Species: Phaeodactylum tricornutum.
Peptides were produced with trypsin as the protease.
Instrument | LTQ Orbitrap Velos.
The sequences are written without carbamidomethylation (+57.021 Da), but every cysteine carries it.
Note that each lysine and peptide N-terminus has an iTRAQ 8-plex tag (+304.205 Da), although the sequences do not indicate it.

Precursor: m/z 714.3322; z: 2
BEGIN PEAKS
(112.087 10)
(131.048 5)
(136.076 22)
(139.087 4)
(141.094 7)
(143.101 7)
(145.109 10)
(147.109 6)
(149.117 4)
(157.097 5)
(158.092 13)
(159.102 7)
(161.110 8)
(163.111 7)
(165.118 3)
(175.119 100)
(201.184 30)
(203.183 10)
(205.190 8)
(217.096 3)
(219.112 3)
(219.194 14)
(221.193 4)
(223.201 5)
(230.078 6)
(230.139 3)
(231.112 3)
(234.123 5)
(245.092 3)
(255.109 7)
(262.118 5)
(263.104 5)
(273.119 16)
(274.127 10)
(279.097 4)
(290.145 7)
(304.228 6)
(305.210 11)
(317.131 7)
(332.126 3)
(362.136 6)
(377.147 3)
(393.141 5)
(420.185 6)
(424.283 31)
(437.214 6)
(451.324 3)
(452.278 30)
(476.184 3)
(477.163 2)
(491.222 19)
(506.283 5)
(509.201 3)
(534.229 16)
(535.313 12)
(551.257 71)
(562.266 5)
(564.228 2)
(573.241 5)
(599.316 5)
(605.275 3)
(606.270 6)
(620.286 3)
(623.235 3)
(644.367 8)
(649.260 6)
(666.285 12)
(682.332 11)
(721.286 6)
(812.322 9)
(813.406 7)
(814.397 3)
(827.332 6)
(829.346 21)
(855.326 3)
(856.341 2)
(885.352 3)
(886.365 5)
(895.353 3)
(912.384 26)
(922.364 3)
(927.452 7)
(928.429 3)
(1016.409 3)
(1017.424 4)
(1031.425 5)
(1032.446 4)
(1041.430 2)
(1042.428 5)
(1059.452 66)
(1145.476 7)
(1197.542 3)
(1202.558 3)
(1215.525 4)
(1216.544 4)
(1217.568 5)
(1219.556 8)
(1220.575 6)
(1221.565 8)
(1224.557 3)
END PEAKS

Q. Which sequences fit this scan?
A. FM[Oxidation]YDNFDR
Match probability: 99%

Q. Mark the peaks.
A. 175.119: y1 | 290.145: y2 | 437.214: y3 | 551.257: y4 | 666.285: y5 | 829.346: y6 | 452.278: b1 | 599.316: b2 | 158.092: y1-NH3 | 273.119: y2-NH3 | 420.185: y3-NH3 | 534.229: y4-NH3 | 649.260: y5-NH3 | 812.322: y6-NH3 | 912.384: y7-CH4SO | 813.406: b4-CH4SO | 927.452: b5-CH4SO | 424.283: a1 | 682.332: p-CH4SO^2+ | 377.147: internal DNF | 393.141: internal YDN | 112.087: imm(R-NH3) | 136.076: imm(Y) | 305.210: tag ion

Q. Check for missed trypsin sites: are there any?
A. None were missed.

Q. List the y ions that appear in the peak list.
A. y1, y2, y3, y4, y5 and y6.